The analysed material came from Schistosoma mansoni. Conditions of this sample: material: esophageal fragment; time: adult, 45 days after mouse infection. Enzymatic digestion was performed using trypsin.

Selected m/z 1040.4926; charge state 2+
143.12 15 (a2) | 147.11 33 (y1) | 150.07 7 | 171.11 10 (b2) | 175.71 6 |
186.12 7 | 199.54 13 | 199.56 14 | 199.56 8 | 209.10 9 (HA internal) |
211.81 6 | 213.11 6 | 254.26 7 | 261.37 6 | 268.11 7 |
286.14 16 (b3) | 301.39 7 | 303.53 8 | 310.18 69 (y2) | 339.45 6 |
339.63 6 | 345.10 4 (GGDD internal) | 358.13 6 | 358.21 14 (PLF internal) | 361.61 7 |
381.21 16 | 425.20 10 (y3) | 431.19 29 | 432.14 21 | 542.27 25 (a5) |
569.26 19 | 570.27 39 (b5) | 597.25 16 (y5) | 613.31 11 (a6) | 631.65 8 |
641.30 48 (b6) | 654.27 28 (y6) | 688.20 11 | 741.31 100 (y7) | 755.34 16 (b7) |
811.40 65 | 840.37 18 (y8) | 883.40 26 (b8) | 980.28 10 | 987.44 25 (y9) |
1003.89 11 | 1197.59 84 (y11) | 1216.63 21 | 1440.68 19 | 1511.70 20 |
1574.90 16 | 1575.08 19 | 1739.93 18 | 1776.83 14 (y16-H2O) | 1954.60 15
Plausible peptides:
1) GIDFHANQPLFVSGGDDYK 0.99
Mods: none; Formula: C94H134N24O30; Share of listed intensity explained: 59%; Bond coverage: 14 of 18; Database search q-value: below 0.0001; From protein: Coatomer subunit alpha (A0A5K4F234)